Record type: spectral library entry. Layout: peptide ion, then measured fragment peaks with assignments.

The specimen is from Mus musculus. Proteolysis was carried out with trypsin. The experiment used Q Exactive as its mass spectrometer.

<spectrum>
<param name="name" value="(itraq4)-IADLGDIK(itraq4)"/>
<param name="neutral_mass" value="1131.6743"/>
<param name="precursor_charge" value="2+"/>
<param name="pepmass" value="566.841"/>
<mzs>110.071 120.081 136.076 145.108 145.114 159.092 163.118 175.119 183.149 187.144 214.101 215.104 226.118 228.183 230.198 235.144 242.096 243.099 258.193 274.152 291.215 301.199 308.173 322.155 329.231 331.189 346.731 350.150 362.251 371.278 402.247 404.299 420.258 444.258 459.779 494.252 499.336 521.306 548.353 549.315 550.300 552.829 557.342 572.351 576.349 593.321 614.436 634.390 689.435 692.456 724.401 729.391 745.424 762.449 777.386 786.449 804.460 839.426 875.507 894.516 960.548 987.572 988.597 1104.652</mzs>
<intensities>24 9 18 62 6 5 6 18 5 5 7 10 6 9 14 5 6 9 24 5 100 4 5 12 5 7 12 6 7 6 10 73 15 40 5 7 13 21 5 7 11 19 7 6 13 6 8 16 19 8 5 18 9 9 7 7 7 5 25 7 6 6 26 9</intensities>
<label>"" "" "" "tag ion" "" "" "" "" "" "" "" "" "" "" "a1" "" "" "" "b1" "" "y1" "" "" "" "b2" "" "" "" "" "" "" "y2" "" "b3" "" "" "" "" "" "" "" "" "b4" "" "y4" "" "" "" "y5" "" "" "b6" "" "" "" "y6-H2O" "y6" "" "" "" "" "" "" ""</label>
</spectrum>
Match probability: 99%

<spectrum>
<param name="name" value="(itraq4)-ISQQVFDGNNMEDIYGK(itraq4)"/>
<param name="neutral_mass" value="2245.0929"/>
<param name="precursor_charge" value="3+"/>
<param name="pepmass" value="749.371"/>
<mzs>104.053 120.081 127.050 136.076 145.109 170.093 172.072 175.119 201.123 212.067 218.096 228.182 229.064 229.093 230.198 245.077 245.658 246.091 258.193 261.090 263.102 269.088 286.114 287.099 291.215 301.175 320.124 344.157 345.225 348.236 350.709 362.252 376.117 384.115 418.204 445.289 455.274 473.284 489.242 490.311 511.300 524.271 531.183 573.348 583.332 584.316 600.341 601.343 612.383 623.338 624.384 672.417 683.386 700.411 739.411 819.484 847.480 850.444 868.454 911.567 962.507 999.494 1019.529 1133.577</mzs>
<intensities>5 24 3 25 19 3 4 5 7 4 3 5 3 3 5 5 4 3 11 3 9 9 4 4 31 5 3 4 7 90 3 4 7 7 5 7 7 32 4 21 100 3 5 14 3 4 3 100 3 4 29 9 6 63 28 3 14 9 20 4 16 6 4 4</intensities>
<label>"imm. M" "imm. F" "" "imm. Y" "tag ion" "" "int(GN)" "" "" "" "int(NM-CO)" "" "" "int(NN)" "a1" "int(ED)" "" "int(NM)" "b1" "int(ME)" "int(FD)" "" "int(GNN)" "int(DGN)" "y1" "" "int(FDG)" "int(SQQ)" "b2" "y2" "" "" "int(MED)" "" "" "a3" "b3-H2O" "b3" "" "" "y3" "" "" "a4" "b4-H2O" "b4-NH3" "" "b4" "" "" "y4" "a5" "b5-NH3" "b5" "y5" "a6" "b6" "y6-H2O" "y6" "" "b7" "y7" "b8" "b9"</label>
</spectrum>
Match probability: 99%

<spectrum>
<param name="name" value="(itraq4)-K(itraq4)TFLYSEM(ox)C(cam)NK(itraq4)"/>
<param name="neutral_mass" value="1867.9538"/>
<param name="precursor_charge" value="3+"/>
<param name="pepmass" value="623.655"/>
<mzs>102.055 110.071 120.081 133.043 136.076 145.109 163.118 175.119 189.087 195.077 195.158 209.156 217.082 228.183 245.683 259.075 259.681 291.215 297.204 301.199 310.214 311.201 318.717 319.217 324.209 324.666 332.723 333.215 375.759 388.231 389.757 405.258 417.306 457.291 471.289 474.279 500.344 505.800 514.805 518.354 548.262 565.289 570.320 579.326 593.401 621.398 631.297 637.428 647.412 648.326 665.423 712.323 750.512 759.359 777.369 778.382 778.507 847.379 864.401 913.575 928.400 941.571 1010.592 1027.464</mzs>
<intensities>5 10 8 7 58 28 10 7 5 5 7 6 7 20 10 5 13 59 30 6 5 45 5 100 5 5 8 80 57 16 59 44 8 24 12 5 7 18 9 9 11 52 5 5 5 11 6 24 7 39 41 10 25 13 16 7 42 5 33 7 6 9 8 13</intensities>
<label>"imm. E" "" "imm. F" "imm. C(cam)" "imm. Y" "tag ion" "" "" "int(SE-CO)" "" "" "b1^2" "int(SE)" "" "" "" "b2^2" "y1" "" "" "" "" "" "" "b3-H2O^2" "" "" "b3^2" "" "y2-NH3" "b4^2" "y2" "b1" "" "b5^2" "" "b2-H2O" "b6-H2O^2" "b6^2" "b2" "y3-NH3" "y3" "b7-H2O^2" "b7^2" "" "" "" "a3" "b3-H2O" "y4-CH4SO" "b3" "y4" "a4" "" "y5-CH4SO" "" "b4" "" "y6-CH4SO" "a5" "y6" "b5" "b6-H2O" "y7-CH4SO"</label>
</spectrum>
Match probability: 99%

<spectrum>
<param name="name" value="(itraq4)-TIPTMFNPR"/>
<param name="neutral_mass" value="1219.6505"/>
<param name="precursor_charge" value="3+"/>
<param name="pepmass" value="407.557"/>
<mzs>104.053 110.071 112.087 120.081 136.076 140.082 145.108 145.114 158.092 159.091 163.118 165.054 171.113 175.119 176.584 181.097 182.081 200.092 202.130 212.139 217.097 218.161 226.659 228.146 232.141 246.157 251.121 255.145 256.172 258.193 260.136 262.119 272.171 280.178 283.693 291.215 292.178 293.124 297.690 308.173 315.215 318.170 331.246 335.134 335.220 341.230 345.224 352.162 357.236 359.241 369.188 372.237 376.193 386.214 404.298 416.262 443.310 471.305 513.315 533.283 539.331 557.341 664.324 765.373</mzs>
<intensities>26 14 5 100 61 11 32 5 18 5 5 7 5 66 12 5 8 6 7 8 11 18 5 11 7 66 12 72 15 5 10 10 69 7 9 31 7 5 7 8 9 8 14 10 5 10 8 6 5 99 24 16 5 35 8 10 6 7 11 81 31 12 26 6</intensities>
<label>"imm. M" "" "imm. R-NH3" "imm. F" "" "" "tag ion" "" "y1-NH3" "" "" "" "" "y1" "" "" "" "" "" "" "" "a1" "" "" "" "b1" "" "y2-NH3" "" "" "" "int(FN)" "y2" "" "" "" "" "" "" "" "" "" "a2" "" "" "b2-H2O" "" "" "" "b2" "y3-NH3" "" "" "y3" "" "" "" "" "" "y4" "b4-H2O" "b4" "y5" "y6"</label>
</spectrum>
Match probability: 99%

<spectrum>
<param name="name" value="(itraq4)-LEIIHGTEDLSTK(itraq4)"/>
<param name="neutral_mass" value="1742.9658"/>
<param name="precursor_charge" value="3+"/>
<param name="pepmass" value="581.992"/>
<mzs>110.071 136.076 145.108 163.119 175.119 188.151 228.182 246.157 258.194 260.136 274.152 291.215 322.696 348.236 361.184 362.253 373.220 375.735 387.236 392.264 404.247 404.299 415.728 417.245 444.257 446.273 461.321 466.251 474.268 479.295 480.250 500.321 501.279 524.296 529.784 545.305 551.332 565.302 570.300 572.846 576.350 576.805 587.354 588.311 592.379 613.406 616.342 687.379 689.435 702.381 707.407 718.459 759.401 786.448 789.498 830.451 836.456 889.551 915.492 931.497 959.493 994.519 1017.611 1018.596</mzs>
<intensities>57 13 30 9 28 8 8 13 9 26 15 100 10 45 12 12 13 17 24 18 11 11 70 11 14 15 82 14 28 30 42 54 10 8 12 14 12 8 9 10 23 16 9 9 19 33 36 58 16 20 13 18 8 11 12 32 10 17 8 10 34 12 16 29</intensities>
<label>"imm. H" "" "tag ion" "" "" "" "" "" "b1" "" "" "y1" "" "" "" "" "" "b5^2" "b2" "y2" "b6^2" "" "" "" "" "" "" "" "" "y3" "" "b3" "" "" "" "" "" "" "" "" "" "b9^2" "" "" "y4" "b4" "" "" "" "" "y5" "" "" "" "" "" "y6" "" "" "" "" "y8" "" ""</label>
</spectrum>
Match probability: 99%

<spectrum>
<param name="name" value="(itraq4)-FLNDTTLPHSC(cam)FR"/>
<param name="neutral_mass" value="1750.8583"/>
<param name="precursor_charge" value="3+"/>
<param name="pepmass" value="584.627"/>
<mzs>110.071 120.081 136.076 145.108 150.058 158.092 159.092 166.061 175.119 207.124 233.165 235.119 273.167 291.215 292.178 305.161 322.187 344.240 344.652 350.674 353.658 358.651 362.253 372.281 386.252 388.267 390.212 393.179 400.706 402.184 405.261 409.712 432.222 438.282 471.233 482.218 485.365 487.263 519.305 531.289 547.251 552.223 553.255 562.255 569.250 634.333 689.284 691.345 706.310 717.369 735.380 739.411 774.388 785.352 786.336 792.400 800.406 803.362 818.417 836.427 916.444 937.533 1017.493 1024.552</mzs>
<intensities>18 13 13 15 4 4 5 7 17 8 4 27 8 28 14 5 5 4 10 5 29 6 6 5 4 4 5 6 4 18 14 10 7 4 6 8 5 10 19 10 5 4 4 6 53 44 4 4 31 19 13 4 9 6 10 7 14 100 24 11 8 4 4 4</intensities>
<label>"imm. H" "imm. F" "" "tag ion" "" "y1-NH3" "" "" "y1" "int(PH-CO)" "" "int(PH)" "" "" "b1" "y2-NH3" "y2" "" "y5-H2O^2" "" "y5^2" "" "" "" "" "" "" "y6-H2O^2" "" "y6^2" "b2" "" "" "" "" "y3" "" "" "b3" "" "" "y4-NH3" "" "" "y4" "b4" "y5-NH3" "" "y5" "b5-H2O" "b5" "" "" "y6-H2O" "y6-NH3" "" "" "y6" "b6-H2O" "b6" "y7" "" "y8" ""</label>
</spectrum>
Match probability: 99%